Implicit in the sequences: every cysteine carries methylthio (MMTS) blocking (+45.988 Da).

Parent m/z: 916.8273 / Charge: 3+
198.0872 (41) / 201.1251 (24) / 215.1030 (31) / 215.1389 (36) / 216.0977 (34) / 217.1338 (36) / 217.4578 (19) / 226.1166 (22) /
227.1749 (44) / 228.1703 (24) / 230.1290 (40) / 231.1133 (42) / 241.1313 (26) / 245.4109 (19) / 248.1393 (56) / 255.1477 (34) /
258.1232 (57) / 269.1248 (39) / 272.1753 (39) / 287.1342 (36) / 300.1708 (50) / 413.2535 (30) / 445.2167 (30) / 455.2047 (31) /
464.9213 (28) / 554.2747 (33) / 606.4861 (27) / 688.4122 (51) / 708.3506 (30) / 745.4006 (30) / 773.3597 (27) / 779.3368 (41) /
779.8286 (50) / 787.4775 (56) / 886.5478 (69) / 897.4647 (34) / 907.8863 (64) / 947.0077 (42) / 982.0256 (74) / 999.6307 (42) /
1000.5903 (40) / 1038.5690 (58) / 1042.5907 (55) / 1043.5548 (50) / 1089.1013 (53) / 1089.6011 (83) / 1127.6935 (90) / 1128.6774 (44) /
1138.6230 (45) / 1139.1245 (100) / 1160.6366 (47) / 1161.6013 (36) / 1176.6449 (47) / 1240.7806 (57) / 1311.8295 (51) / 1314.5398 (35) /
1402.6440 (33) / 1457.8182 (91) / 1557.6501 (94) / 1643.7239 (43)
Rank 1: GGTAWVTLATNDSYALGALVVANSLKR
Conf.: 0.99
Precursor error: -0.2 ppm | Share of listed intensity explained: 39% | From protein: glycogenin glucosyltransferase (LOC103518349, A0A3Q0JG04) | Protein positions: 2-28 | Stretches of unproven order: G1-T3, A9-Y14, G17-A18, A22-R27
Ions assigned: 198.0872: b3-H2O; 216.0977: b3; 269.1248: b4-H2O; 287.1342: b4; 455.2047: b5-H2O; 554.2747: b6-H2O; 688.4122: y6; 787.4775: y7; 886.5478: y8; 982.0256: y19++; 999.6307: y9; 1038.5690: y20++; 1089.1013: y21++; 1089.6011: y21++ iso1; 1127.6935: y11; 1138.6230: y22++; 1139.1245: y22++ iso1; 1240.7806: y12; 1311.8295: y13

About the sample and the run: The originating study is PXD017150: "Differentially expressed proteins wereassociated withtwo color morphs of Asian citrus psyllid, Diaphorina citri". Species: Diaphorina citri. Digestion: trypsin. Instrument: Q Exactive.